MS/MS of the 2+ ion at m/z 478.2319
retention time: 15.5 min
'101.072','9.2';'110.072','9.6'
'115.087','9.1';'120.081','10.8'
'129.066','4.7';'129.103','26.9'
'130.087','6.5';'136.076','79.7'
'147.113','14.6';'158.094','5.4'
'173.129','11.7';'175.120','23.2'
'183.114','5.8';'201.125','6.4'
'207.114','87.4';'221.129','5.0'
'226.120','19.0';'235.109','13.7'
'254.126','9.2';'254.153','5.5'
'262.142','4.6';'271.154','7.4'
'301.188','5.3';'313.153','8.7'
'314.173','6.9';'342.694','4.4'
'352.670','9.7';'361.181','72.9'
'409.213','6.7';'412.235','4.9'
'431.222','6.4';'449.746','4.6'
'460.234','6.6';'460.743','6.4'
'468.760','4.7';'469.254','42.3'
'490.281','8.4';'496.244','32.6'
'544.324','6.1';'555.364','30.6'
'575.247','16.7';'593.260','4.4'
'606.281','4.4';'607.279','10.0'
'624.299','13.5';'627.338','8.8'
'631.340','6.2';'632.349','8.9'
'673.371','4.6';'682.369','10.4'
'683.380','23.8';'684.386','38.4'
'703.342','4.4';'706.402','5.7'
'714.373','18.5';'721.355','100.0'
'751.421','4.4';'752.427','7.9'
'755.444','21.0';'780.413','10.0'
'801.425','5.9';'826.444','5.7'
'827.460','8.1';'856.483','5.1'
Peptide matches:
  AYPQSFDK	secure, 99%
Molecular formula: C44H62N10O14
Matched intensity: 55%
Bonds covered: 6 of 7
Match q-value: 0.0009
Protein: WD40 repeat domain-containing protein (C3Y92_01870, A0A4P6HH29)
Precursor neutral mass: 954.449 Da
Order taken from the database: A1-Y2
Peak labels:
m/z 101.072: imm(Q)
m/z 120.081: imm(F)
m/z 129.103: y1-H2O
m/z 130.087: y1-NH3
m/z 136.076: imm(Y)
m/z 147.113: y1
m/z 207.114: a2
m/z 226.120: internal PQ
m/z 235.109: b2
m/z 262.142: y2
m/z 313.153: internal PQS
m/z 352.670: y6-NH3^2+
m/z 361.181: y6^2+
m/z 409.213: y3
m/z 496.244: y4
m/z 575.247: internal PQSFD
m/z 607.279: y5-NH3
m/z 624.299: y5
m/z 703.342: y6-H2O
m/z 721.355: y6

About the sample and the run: Conditions of this sample: material: cells; genotype: wild type; treatment: electron donor: methanol; dose: 20 mM; medium: sulfate basal medium with cobalt and vitamin B12; time: mid-exponential phase. For digestion, trypsin was used. MS2 spectra: HCD, acquired on Orbitrap Exploris 480.